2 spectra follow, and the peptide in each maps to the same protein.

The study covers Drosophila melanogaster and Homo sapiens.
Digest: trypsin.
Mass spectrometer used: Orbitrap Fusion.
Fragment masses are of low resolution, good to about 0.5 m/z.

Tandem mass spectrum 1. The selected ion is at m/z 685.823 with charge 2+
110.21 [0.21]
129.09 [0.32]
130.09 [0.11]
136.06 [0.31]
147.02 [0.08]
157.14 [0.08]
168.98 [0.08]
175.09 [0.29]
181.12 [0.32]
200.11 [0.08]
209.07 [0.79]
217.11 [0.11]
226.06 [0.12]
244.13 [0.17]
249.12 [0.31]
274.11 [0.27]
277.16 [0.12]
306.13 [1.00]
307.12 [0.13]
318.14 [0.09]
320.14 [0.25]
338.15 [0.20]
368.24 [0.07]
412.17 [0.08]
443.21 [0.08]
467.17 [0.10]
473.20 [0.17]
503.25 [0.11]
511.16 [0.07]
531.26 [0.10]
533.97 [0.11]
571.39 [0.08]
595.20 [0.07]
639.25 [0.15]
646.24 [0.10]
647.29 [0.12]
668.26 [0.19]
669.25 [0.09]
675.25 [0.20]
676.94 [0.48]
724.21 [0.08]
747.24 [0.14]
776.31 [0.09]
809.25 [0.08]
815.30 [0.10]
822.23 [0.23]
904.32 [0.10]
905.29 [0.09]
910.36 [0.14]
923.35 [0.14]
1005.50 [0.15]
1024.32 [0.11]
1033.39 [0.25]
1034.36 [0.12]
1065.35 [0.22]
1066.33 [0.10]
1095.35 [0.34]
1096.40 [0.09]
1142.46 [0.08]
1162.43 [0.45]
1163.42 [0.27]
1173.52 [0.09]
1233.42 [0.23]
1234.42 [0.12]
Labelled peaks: 175.09 [y1 +R], 306.13 [y2 +M], 647.29 [y5 +LLD], 776.31 [y6 +E], 904.32 [y7 +Q], 1033.39 [y8 +E], 1162.43 [y9 +E], 1233.42 [y10 +A], 209.07 [b2 +HA], 338.15 [b3 +E], 467.17 [b4 +E], 595.20 [b5 +Q], 724.21 [b6 +E], 1065.35 [b9 +LLD], 157.14 [y1-H2O], 320.14 [b3-H2O], 181.12 [a2], 809.25 [a7], 676.94 [parent-H2O^2+], 1034.36 [y8 13C], 1066.33 [b9 13C], 1163.42 [y9 13C], 1234.42 [y10 13C]
Matches:
1. HAEEQELLDMR | 99%

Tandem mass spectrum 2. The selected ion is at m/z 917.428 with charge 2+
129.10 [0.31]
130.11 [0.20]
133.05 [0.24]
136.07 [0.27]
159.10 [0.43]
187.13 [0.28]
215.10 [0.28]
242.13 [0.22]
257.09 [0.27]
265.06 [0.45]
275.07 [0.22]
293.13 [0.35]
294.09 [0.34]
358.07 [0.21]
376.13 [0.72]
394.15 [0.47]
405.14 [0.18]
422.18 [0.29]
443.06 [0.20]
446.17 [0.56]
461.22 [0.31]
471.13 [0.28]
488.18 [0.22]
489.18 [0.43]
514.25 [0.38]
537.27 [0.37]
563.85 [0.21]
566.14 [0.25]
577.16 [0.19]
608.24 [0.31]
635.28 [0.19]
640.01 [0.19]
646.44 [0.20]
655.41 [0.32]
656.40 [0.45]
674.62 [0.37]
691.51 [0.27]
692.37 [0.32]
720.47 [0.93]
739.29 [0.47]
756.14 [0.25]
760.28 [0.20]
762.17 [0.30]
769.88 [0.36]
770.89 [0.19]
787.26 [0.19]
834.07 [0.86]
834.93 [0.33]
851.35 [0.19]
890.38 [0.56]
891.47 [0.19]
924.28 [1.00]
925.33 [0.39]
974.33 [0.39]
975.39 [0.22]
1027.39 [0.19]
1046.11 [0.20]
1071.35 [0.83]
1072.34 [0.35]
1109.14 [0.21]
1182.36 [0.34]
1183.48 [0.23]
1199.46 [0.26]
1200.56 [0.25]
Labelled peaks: 422.18 [y3 +QFK], 537.27 [y4 +D], 608.24 [y5 +A], 739.29 [y6 +M], 924.28 [y8 +GQ], 1071.35 [y9 +F], 1199.46 [y10 +Q], 293.13 [b2 +EY], 394.15 [b3 +T], 635.28 [b5 +LQ], 129.10 [y1-H2O], 405.14 [y3-NH3], 275.07 [b2-H2O], 376.13 [b3-H2O], 489.18 [b4-H2O], 265.06 [a2], 136.07 [imm(Y)], 925.33 [y8 13C], 1072.34 [y9 13C]
Matches:
1. EYTLQQFGQMADQFK | 99%

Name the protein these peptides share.
Lysine-specific demethylase 5 (Kdm5, Q9VMJ7, Drosophila melanogaster).